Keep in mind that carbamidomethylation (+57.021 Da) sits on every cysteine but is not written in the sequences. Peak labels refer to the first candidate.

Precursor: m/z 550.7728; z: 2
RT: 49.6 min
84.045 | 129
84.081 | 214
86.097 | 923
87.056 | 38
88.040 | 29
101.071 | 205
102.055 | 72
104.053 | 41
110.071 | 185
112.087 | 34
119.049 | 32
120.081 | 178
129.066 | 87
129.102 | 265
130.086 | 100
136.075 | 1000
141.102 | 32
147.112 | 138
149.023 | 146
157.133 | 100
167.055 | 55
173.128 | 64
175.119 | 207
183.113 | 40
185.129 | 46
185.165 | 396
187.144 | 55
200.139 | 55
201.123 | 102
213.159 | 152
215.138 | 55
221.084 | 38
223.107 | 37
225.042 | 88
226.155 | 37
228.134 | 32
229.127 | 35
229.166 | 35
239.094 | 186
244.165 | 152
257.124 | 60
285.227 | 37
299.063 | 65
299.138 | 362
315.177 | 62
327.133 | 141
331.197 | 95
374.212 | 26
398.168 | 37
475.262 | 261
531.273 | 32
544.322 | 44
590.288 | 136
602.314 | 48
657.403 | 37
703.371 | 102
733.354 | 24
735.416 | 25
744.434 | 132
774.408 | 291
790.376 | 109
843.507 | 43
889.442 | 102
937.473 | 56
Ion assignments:
175.119  y1
374.212  y4
475.262  y5
590.288  y6
703.371  y7
774.408  y8
937.473  y9
327.133  b2
398.168  b3
229.127  y2-NH3
299.138  a2
101.071  internal GA-CO
129.066  internal GA
157.133  internal AI-CO
185.129  internal AI
86.097  imm. L/I
88.040  imm. D
112.087  imm. R-NH3
136.075  imm. Y
Sequence: YYAIDTGAAR
Match confidence: very high
Other possibilities: none found
Molecular formula: C49H73N13O16
Calculated monoisotopic mass: 1099.5298 Da
Bonds covered: 7 of 9
Apparently also in the isolation window: VIVGMAAESPK, charge 2, m/z 551.30; its peaks: y1 147.112, b2 213.159, y2 244.165, y3 331.197, y5 531.273, y6 602.314, y7 733.354, y8 790.376, y9 889.442

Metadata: The analysed material came from Schistosoma mansoni. Recorded for this sample: material: male posterior third (back end); time: adult, 45 days after mouse infection; sex: male. The peptides come from proteins digested with trypsin.